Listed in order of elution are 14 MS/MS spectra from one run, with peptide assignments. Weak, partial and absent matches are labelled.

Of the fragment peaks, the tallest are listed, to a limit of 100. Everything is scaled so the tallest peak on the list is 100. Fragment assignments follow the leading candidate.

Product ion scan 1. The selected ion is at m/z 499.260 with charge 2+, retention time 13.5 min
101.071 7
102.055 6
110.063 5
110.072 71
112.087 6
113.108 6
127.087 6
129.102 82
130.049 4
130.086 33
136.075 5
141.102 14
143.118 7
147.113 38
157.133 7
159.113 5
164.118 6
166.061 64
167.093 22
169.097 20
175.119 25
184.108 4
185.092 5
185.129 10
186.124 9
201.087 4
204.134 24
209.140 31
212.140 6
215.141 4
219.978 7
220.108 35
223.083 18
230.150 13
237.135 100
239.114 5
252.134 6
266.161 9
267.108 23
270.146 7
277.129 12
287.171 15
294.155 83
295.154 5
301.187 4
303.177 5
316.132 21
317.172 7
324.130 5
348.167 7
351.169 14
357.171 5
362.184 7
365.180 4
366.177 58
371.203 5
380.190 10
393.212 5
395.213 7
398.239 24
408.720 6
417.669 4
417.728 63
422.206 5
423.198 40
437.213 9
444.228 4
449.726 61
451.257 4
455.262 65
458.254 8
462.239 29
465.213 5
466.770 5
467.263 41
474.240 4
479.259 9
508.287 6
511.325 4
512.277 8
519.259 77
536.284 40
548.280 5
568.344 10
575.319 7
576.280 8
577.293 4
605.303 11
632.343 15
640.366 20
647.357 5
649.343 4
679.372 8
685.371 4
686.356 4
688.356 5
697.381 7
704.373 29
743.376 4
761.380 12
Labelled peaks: no ion series assigned
Sequence: unknown

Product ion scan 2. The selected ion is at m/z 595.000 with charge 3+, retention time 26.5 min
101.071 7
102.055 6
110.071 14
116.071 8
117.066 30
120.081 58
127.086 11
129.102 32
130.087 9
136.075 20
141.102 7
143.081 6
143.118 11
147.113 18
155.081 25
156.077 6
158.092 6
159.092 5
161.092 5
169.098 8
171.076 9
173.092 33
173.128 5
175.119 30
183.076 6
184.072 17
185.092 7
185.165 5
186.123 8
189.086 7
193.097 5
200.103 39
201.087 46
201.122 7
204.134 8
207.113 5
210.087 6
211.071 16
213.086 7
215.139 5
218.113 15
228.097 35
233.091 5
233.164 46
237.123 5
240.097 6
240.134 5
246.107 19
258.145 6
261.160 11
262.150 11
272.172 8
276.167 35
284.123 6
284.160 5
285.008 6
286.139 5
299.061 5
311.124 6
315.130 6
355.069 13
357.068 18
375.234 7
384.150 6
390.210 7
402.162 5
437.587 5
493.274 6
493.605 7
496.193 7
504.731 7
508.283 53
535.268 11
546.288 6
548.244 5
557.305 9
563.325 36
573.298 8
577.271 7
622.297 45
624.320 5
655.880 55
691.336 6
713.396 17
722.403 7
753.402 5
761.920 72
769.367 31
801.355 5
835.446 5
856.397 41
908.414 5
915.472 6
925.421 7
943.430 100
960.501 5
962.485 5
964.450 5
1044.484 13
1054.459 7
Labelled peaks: 175.119 (y1 +R), 276.167 (y2 +T), 573.298 (y5 +PAE), 563.325 (y10^2+), 655.880 (y11^2+ +K[+57.0215]), 713.396 (y12^2+ +D), 761.920 (y13^2+ +P), 508.283 (y13^3+), 557.305 (y14^3+ +F), 261.160 (b2 +IF), 158.092 (y1-17), 753.402 (y13-17^2+), 233.164 (a2), 102.055 (imm E), 120.081 (imm F)
Sequence: IFPDK[+57.0215]PVTVRPAETR - 0.75

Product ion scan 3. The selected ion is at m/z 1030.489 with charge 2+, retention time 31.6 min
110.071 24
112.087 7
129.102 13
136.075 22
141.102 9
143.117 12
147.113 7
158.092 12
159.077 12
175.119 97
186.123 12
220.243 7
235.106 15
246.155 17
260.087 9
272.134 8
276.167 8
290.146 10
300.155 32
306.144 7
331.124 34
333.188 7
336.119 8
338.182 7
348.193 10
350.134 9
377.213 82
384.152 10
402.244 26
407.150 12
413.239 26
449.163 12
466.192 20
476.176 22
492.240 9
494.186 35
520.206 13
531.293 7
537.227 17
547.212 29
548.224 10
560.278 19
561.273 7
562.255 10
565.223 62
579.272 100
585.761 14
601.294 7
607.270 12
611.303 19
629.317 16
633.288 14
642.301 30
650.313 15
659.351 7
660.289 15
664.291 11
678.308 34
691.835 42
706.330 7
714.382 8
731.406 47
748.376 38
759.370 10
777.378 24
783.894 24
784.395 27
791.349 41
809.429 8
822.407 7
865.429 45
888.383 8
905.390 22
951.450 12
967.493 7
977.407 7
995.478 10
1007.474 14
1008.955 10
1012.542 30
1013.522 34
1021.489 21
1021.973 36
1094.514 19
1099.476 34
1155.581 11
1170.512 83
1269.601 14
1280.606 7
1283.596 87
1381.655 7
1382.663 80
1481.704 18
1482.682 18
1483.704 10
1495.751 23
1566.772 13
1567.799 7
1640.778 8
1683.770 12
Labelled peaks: 175.119 (y1 +R), 276.167 (y2 +T), 377.213 (y3 +T), 492.240 (y4 +D), 579.272 (y5 +S), 791.349 (y7 +PD), 905.390 (y8 +N), 1099.476 (y9 +H[+57.0215]), 1170.512 (y10 +A), 585.761 (y10^2+), 1283.596 (y11 +I), 642.301 (y11^2+), 1382.663 (y12 +V), 691.835 (y12^2+), 1495.751 (y13 +I), 748.376 (y13^2+), 1566.772 (y14 +A), 783.894 (y14^2+), 865.429 (y15^2+ +Y), 951.450 (y17^2+ +GD), 159.077 (b2 +AS), 331.124 (b4 +GD), 494.186 (b5 +Y), 565.223 (b6 +A), 678.308 (b7 +I), 777.378 (b8 +V), 1155.581 (b11 +IAH[+57.0215]), 1481.704 (b14 +NPD), 1683.770 (b16 +SD), 158.092 (y1-17), 633.288 (y11-18^2+), 476.176 (b5-18), 547.212 (b6-18), 759.370 (b8-18), 466.192 (a5), 537.227 (a6), 650.313 (a7), 1021.489 (precursor-18^2+), 1021.973 (precursor-17^2+), 235.106 (int YA), 260.087 (int SGD), 336.119 (int GDY), 348.193 (int YAI), 350.134 (int DYA), 110.071 (imm H), 112.087 (imm R-17), 136.075 (imm Y), 784.395 (y14^2+ 13C)
Sequence: ASGDYAIVIAH[+57.0215]NPDSDTTR - 0.90
Residues whose order the peaks leave open: A1-S2, G3-D4, P13-D14

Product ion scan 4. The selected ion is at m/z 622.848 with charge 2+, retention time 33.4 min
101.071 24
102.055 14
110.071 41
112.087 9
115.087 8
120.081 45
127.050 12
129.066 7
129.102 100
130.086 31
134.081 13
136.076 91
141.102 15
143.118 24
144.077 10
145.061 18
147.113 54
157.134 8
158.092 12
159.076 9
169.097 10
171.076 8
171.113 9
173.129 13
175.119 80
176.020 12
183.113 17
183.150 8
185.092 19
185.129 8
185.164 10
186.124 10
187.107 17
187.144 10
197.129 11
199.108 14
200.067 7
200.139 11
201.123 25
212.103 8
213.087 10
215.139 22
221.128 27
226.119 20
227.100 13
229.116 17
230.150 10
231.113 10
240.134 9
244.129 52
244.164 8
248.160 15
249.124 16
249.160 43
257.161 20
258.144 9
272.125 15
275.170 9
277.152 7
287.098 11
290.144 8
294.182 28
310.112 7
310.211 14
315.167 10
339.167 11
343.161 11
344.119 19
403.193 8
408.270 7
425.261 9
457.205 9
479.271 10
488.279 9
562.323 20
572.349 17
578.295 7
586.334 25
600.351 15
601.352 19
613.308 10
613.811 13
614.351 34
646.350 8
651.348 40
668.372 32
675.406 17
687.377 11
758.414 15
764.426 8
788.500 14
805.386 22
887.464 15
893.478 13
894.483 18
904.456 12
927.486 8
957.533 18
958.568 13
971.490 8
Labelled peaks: 175.119 (y1 +R), 425.261 (y3 +IH), 562.323 (y4 +H), 675.406 (y5 +L), 788.500 (y6 +L), 287.098 (b2 +[+57.0215]-DN), 344.119 (b3 +G), 457.205 (b4 +L), 158.092 (y1-17), 145.061 (a1), 110.071 (imm H), 112.087 (imm R-17)
Sequence: [+57.0215]-DNGLLLHIHR - 0.25 / D[+57.0215]NGLLLHIHR - 0.10

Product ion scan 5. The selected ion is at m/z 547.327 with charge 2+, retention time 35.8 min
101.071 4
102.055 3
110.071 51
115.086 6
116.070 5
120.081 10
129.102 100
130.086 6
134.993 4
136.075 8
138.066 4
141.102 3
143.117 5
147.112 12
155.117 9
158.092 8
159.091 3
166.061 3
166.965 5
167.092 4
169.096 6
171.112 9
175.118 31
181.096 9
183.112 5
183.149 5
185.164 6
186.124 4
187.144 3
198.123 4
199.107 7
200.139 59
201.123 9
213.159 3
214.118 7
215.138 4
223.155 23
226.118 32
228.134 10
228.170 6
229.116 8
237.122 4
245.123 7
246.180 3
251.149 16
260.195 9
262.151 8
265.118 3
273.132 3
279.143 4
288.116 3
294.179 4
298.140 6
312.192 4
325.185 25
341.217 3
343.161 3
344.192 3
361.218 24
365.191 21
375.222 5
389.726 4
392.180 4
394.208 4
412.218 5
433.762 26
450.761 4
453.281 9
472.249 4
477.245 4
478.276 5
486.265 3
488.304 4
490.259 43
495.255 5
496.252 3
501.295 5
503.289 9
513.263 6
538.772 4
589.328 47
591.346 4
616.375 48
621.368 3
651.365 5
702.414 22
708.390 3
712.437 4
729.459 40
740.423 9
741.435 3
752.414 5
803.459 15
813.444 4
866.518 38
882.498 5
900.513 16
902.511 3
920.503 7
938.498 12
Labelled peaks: 175.118 (y1 +R), 503.289 (y4 +NLT), 616.375 (y5 +I), 729.459 (y6 +I), 866.518 (y7 +H), 433.762 (y7^2+), 228.134 (b2 +[+57.0215]-GI), 365.191 (b3 +H), 478.276 (b4 +I), 158.092 (y1-17), 486.265 (y4-17), 712.437 (y6-17), 902.511 (b8-17), 200.139 (a2), 341.217 (int IIN), 110.071 (imm H)
Sequence: [+57.0215]-GIHIINLTR - 0.65

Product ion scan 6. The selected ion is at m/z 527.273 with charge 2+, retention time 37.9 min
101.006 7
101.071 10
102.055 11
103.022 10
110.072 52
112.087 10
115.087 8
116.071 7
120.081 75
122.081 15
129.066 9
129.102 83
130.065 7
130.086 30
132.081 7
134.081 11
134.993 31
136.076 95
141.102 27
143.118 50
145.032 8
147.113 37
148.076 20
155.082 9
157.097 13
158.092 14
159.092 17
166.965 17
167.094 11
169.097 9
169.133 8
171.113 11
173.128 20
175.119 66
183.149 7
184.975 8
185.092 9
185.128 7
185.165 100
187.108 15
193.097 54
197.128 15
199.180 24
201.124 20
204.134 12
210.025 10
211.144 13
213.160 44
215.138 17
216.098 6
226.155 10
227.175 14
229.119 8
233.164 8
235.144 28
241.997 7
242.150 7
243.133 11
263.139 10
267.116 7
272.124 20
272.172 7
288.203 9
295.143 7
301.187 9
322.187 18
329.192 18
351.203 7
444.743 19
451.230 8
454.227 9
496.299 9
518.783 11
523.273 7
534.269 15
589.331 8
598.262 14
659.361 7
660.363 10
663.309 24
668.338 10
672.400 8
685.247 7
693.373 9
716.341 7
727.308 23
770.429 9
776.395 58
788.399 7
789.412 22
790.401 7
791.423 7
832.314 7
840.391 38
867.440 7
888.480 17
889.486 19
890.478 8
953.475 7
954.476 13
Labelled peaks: 175.119 (y1 +R), 322.187 (y2 +F), 451.230 (y3 +E), 598.262 (y4 +M[+15.9949]), 727.308 (y5 +E), 840.391 (y6 +L), 953.475 (y7 +L), 213.160 (b2 +VL), 158.092 (y1-17), 534.269 (y4-64), 663.309 (y5-64), 776.395 (y6-64), 185.165 (a2), 102.055 (imm E), 112.087 (imm R-17), 120.081 (imm F), 954.476 (y7 13C)
Sequence: VLLEM[+15.9949]EFR via the M+1 peak - 0.90
Residues whose order the peaks leave open: none

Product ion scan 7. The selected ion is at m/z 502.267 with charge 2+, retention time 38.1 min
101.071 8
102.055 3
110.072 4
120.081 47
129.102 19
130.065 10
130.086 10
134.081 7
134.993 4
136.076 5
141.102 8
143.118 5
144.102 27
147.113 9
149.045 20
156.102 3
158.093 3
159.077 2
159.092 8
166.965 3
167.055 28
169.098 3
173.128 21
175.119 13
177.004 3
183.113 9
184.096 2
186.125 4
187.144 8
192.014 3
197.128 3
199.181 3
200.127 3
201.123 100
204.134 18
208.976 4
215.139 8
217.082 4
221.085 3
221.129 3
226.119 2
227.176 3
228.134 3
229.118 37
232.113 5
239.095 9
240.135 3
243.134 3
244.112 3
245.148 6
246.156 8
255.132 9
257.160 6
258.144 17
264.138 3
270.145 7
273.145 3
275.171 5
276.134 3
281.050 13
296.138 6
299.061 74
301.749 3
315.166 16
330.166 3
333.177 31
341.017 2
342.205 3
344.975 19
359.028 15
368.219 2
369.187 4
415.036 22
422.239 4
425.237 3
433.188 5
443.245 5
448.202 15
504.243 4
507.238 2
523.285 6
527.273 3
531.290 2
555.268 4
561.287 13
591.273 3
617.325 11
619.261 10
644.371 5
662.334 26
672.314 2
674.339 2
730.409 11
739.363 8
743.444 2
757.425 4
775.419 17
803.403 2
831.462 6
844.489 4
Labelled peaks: 147.113 (y1 +K), 333.177 (y2 +E[+57.0215]), 448.202 (y3 +D), 561.287 (y4 +L), 662.334 (y5 +T), 775.419 (y6 +L), 229.118 (b2 +DL), 342.205 (b3 +L), 443.245 (b4 +T), 129.102 (y1-18), 130.086 (y1-17), 315.166 (y2-18), 425.237 (b4-18), 201.123 (a2), 330.166 (int TLD)
Sequence: DLLTLDE[+57.0215]K - 0.75

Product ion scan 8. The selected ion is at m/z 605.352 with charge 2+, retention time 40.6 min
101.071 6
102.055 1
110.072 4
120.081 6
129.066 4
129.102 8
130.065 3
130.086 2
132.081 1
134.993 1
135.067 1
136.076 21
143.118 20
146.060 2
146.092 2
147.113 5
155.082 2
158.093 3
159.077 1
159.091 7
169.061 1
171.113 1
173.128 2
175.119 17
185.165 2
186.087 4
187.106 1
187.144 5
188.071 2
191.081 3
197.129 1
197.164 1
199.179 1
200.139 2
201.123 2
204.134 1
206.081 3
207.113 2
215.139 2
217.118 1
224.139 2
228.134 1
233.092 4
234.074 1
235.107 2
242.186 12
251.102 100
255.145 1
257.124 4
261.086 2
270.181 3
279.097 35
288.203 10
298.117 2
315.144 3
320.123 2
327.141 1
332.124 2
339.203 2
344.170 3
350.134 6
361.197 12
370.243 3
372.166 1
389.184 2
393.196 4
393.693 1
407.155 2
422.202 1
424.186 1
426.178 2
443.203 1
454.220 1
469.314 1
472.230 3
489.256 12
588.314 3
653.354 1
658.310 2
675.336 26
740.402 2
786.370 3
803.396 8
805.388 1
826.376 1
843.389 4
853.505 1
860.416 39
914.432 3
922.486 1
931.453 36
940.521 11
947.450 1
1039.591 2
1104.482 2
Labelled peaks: 175.119 (y1 +R), 288.203 (y2 +L), 740.402 (y6), 940.521 (y8 +SL), 1039.591 (y9 +V), 171.113 (b1 +[+57.0215]-L), 270.181 (b2 +V), 158.093 (y1-17), 339.203 (b3-18), 143.118 (a1), 242.186 (a2), 110.072 (imm H)
Sequence: [+57.0215]-LVSLSHLDLR - 0.55

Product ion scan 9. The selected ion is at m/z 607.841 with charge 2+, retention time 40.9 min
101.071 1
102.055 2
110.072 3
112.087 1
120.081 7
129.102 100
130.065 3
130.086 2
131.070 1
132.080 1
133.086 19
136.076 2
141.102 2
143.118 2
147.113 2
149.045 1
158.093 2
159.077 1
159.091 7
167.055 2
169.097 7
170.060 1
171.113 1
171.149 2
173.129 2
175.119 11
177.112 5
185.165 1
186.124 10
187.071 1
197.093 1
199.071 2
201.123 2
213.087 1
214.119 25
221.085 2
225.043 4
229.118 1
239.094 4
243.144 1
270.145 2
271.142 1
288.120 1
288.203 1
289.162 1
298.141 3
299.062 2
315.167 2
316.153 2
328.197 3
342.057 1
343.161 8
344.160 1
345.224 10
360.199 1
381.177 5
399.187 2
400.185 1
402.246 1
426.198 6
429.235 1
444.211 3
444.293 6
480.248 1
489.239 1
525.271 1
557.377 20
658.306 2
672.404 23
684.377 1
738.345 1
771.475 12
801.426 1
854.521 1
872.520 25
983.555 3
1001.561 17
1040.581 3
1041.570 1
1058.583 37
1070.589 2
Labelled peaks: 175.119 (y1 +R), 288.203 (y2 +L), 345.224 (y3 +G), 444.293 (y4 +V), 557.377 (y5 +L), 672.404 (y6 +D), 771.475 (y7 +V), 872.520 (y8 +T), 1001.561 (y9 +E), 1058.583 (y10 +G), 214.119 (b2 +[+57.0215]-VG), 343.161 (b3 +E), 444.211 (b4 +T), 658.306 (b6 +VD), 158.093 (y1-17), 328.197 (y3-17), 983.555 (y9-18), 426.198 (b4-18), 525.271 (b5-18), 129.102 (a1), 186.124 (a2), 315.167 (a3), 143.118 (int GL-28), 159.077 (int GE-28), 171.113 (int GL), 173.129 (int TV-28), 187.071 (int GE), 201.123 (int TV), 229.118 (int DL), 288.120 (int GET), 298.141 (int TVD-18), 316.153 (int TVD), 429.235 (int TVDL), 102.055 (imm E), 112.087 (imm R-17)
Sequence: [+57.0215]-VGETVDLVGLR - 0.80

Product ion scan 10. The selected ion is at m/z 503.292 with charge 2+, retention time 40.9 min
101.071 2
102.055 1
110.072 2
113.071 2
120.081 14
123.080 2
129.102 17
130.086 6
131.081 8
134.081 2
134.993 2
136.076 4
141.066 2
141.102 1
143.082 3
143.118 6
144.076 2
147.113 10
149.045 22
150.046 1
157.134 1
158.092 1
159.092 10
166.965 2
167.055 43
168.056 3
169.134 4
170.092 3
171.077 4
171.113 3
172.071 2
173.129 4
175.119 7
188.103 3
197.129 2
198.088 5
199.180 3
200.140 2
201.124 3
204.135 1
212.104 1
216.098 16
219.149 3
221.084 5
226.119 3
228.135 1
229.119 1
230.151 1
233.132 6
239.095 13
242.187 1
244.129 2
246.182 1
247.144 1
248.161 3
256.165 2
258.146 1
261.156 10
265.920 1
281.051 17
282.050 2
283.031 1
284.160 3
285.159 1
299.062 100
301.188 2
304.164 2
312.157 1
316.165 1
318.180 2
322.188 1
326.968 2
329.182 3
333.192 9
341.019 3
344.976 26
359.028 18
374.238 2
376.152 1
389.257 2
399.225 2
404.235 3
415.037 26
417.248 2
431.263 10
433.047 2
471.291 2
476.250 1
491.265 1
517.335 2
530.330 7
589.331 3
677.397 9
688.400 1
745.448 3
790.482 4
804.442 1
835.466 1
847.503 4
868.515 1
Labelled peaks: 147.113 (y1 +K), 261.156 (y2 +N), 374.238 (y3 +L), 431.263 (y4 +G), 530.330 (y5 +V), 677.397 (y6 +F), 790.482 (y7 +L), 847.503 (y8 +G), 216.098 (b2 +[+57.0215]-TG), 329.182 (b3 +L), 476.250 (b4 +F), 129.102 (y1-18), 130.086 (y1-17), 244.129 (y2-17), 198.088 (b2-18), 131.081 (a1), 188.103 (a2), 301.188 (a3), 304.164 (int FVG), 318.180 (int GLF), 417.248 (int GLFV), 120.081 (imm F)
Sequence: [+57.0215]-TGLFVGLNK - 0.85
Residues whose order the peaks leave open: none

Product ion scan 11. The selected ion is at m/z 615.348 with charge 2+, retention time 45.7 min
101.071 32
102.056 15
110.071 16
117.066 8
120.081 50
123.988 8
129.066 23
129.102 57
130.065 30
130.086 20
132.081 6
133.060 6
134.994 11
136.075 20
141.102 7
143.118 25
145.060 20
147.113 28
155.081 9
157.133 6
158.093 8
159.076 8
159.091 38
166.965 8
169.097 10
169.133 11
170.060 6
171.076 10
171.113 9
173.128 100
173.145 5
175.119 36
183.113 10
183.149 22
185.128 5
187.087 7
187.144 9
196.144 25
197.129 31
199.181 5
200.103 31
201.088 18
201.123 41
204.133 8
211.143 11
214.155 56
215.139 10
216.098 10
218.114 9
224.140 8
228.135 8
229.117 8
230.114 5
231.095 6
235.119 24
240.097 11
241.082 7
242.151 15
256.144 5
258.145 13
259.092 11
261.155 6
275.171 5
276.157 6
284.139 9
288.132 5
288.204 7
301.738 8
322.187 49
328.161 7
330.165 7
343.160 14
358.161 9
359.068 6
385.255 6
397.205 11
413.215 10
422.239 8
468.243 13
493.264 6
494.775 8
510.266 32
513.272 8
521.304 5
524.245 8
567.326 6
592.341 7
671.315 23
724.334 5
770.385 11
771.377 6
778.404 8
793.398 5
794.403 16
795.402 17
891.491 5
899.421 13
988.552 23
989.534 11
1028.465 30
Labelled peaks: 147.113 (y1 +K), 275.171 (y2 +Q), 422.239 (y3 +F), 521.304 (y4 +V), 592.341 (y5 +A), 778.404 (y6 +E[+57.0215]), 891.491 (y7 +I), 988.552 (y8 +P), 494.775 (y8^2+), 242.151 (b2 +QI), 129.102 (y1-18), 130.086 (y1-17), 258.145 (y2-17), 224.140 (b2-18), 101.071 (a1), 214.155 (a2), 120.081 (imm F)
Sequence: QIPIE[+57.0215]AVFQK - 0.75

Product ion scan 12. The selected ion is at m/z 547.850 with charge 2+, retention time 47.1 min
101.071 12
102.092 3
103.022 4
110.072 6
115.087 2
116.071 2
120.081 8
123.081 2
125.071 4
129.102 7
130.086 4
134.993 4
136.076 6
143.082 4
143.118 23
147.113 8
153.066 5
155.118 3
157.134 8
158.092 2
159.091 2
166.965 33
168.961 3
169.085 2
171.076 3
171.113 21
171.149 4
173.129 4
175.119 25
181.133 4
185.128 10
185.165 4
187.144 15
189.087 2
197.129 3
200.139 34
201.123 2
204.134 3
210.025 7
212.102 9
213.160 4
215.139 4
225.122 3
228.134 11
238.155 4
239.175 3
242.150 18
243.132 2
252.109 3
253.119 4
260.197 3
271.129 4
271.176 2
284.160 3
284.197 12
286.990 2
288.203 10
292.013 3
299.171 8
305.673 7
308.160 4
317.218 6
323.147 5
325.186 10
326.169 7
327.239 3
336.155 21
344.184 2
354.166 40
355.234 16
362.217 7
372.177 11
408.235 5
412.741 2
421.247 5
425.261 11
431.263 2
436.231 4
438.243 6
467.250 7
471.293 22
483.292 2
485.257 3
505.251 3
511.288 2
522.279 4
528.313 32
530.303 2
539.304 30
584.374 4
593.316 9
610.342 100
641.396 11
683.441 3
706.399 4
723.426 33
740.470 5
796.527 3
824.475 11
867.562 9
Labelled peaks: no ion series assigned
Sequence: not identified

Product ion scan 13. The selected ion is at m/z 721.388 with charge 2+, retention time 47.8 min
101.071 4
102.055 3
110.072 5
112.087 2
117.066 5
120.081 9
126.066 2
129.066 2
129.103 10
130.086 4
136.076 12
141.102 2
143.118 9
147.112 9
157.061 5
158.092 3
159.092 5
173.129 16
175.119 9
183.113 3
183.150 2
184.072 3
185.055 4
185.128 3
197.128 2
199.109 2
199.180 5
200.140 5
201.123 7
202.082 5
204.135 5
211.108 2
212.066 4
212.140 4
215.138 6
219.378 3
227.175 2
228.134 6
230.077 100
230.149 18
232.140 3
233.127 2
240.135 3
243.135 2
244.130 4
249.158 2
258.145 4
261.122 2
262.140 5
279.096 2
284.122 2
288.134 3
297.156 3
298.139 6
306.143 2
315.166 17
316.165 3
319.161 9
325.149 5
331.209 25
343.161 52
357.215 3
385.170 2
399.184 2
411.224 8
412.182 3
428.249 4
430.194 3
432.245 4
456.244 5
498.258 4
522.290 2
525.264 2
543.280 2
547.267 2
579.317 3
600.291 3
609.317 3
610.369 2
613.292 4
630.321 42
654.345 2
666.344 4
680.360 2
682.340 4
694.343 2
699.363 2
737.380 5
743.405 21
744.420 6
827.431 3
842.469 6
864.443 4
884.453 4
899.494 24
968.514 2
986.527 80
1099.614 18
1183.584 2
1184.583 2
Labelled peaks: 175.119 (y1 +R), 232.140 (y2 +G), 331.209 (y3 +V), 630.321 (y6 +PSD), 743.405 (y7 +I), 842.469 (y8 +V), 899.494 (y9 +G), 986.527 (y10 +S), 1099.614 (y11 +I), 230.077 (b2 +NN[+0.9840]), 343.161 (b3 +L), 456.244 (b4 +I), 543.280 (b5 +S), 600.291 (b6 +G), 699.363 (b7 +V), 158.092 (y1-17), 613.292 (y6-17), 968.514 (y10-18), 212.066 (b2-18), 325.149 (b3-18), 525.264 (b5-18), 682.340 (b7-17), 202.082 (a2), 315.166 (a3), 428.249 (a4), 173.129 (int IS-28), 183.113 (int IS-18), 199.180 (int LI-28), 201.123 (int IS), 227.175 (int LI), 240.135 (int ISG-18), 244.130 (int SGV), 258.145 (int ISG), 357.215 (int ISGV), 399.184 (int PSDV), 112.087 (imm R-17)
Sequence: NN[+0.9840]LISGVIPSDVGR - 0.75 / N[+0.9840]NLISGVIPSDVGR - 0.25

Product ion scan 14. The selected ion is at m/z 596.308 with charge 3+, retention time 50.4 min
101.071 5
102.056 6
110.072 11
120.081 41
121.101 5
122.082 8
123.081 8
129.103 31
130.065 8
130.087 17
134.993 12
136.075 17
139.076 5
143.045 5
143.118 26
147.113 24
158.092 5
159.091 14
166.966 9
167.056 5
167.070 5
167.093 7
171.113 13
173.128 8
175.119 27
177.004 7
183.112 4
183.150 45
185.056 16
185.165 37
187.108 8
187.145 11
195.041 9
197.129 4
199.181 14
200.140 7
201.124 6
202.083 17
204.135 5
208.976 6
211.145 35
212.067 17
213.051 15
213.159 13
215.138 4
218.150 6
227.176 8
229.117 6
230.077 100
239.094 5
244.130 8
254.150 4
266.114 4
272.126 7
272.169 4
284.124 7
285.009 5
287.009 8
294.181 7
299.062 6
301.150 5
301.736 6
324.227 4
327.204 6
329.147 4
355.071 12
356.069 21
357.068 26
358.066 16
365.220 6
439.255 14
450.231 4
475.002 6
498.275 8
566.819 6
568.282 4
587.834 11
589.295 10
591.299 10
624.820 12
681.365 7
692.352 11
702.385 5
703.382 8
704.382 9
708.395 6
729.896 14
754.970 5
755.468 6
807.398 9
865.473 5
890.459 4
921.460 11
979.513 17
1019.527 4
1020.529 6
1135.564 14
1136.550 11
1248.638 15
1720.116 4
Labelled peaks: 147.113 (y1 +K), 294.181 (y2 +F), 498.275 (y4 +GF), 692.352 (y5 +H[+57.0215]), 921.460 (y7 +TQ), 1020.529 (y8 +V), 1135.564 (y9 +D), 568.282 (y9^2+), 1248.638 (y10 +I), 624.820 (y10^2+), 681.365 (y11^2+ +L), 729.896 (y12^2+ +P), 230.077 (b2 +DN), 329.147 (b3 +V), 129.103 (y1-18), 130.087 (y1-17), 212.067 (b2-18), 213.051 (b2-17), 202.083 (a2), 301.150 (a3), 324.227 (int PLI), 439.255 (int PLID), 101.071 (imm Q), 110.072 (imm H), 120.081 (imm F)
Sequence: DNVPLIDVTQH[+57.0215]GFFK - 0.75

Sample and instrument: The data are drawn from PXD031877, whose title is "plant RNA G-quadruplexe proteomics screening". Species: Arabidopsis thaliana. Proteomics screen to find RNA G-quadruplex (rG4) binding proteins in Arabidopsis thaliana. Biotinylated rG4 bait or single-stranded RNA (for comparison) was used to pull down proteins from seedling lysate, with two biological repeats per bait. Sample details: material: 7-day-old seedling lysate. Digestion protease: trypsin. MS instrument: Q Exactive HF-X.